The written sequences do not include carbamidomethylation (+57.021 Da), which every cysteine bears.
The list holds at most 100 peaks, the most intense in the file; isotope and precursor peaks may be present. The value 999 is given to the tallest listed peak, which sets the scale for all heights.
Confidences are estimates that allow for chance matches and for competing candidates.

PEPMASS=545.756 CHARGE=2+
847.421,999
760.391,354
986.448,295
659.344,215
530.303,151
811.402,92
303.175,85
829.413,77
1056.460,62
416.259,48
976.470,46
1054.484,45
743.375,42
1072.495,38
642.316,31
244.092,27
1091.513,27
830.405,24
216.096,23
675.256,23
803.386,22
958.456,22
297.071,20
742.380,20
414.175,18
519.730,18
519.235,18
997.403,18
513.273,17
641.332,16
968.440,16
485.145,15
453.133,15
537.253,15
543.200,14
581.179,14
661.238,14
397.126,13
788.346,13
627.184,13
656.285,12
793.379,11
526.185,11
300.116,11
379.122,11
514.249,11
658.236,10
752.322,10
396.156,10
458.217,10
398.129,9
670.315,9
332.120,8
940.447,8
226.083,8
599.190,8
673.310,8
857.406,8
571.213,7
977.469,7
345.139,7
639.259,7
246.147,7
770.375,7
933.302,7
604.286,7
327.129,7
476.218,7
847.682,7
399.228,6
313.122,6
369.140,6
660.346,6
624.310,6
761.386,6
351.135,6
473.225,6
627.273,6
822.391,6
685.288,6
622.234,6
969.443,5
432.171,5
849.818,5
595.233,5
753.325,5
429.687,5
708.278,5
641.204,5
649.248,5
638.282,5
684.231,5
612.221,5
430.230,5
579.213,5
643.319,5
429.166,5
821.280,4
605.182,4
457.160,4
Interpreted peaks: 847.421: y8 | 760.391: y7 | 659.344: y6 | 530.303: y5 | 303.175: y3 | 829.413: y8-H2O | 416.259: y4 | 976.470: y9 | 642.316: y6-NH3 | 244.092: b2 | 830.405: y8-NH3 | 216.096: a2 | 675.256: b6 | 958.456: y9-H2O | 742.380: y7-H2O | 513.273: y5-NH3 | 641.332: y6-H2O | 543.200: b5-H2O | 788.346: b7 | 658.236: b6-NH3 | 226.083: b2-H2O | 977.469: y9 M+1 | 345.139: internal-TEN | 327.129: internal-TEN-H2O | 399.228: y4-NH3 | 660.346: y6 M+1 | 432.171: b4 | 643.319: y6-NH3 M+1
Match: NESTENIGAR [0.99]
Mods: none | Elemental formula: C42H71N15O19 | Calculated monoisotopic mass: 1089.5051 Da | Cleavages seen: 7 of 9 | Measured neutral mass: 1089.497 Da | Peptide ends: one end was not made by the enzyme | Stretches of unproven order: G8-R10

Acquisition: The peptides result from digestion with trypsin. Run on timsTOF Pro.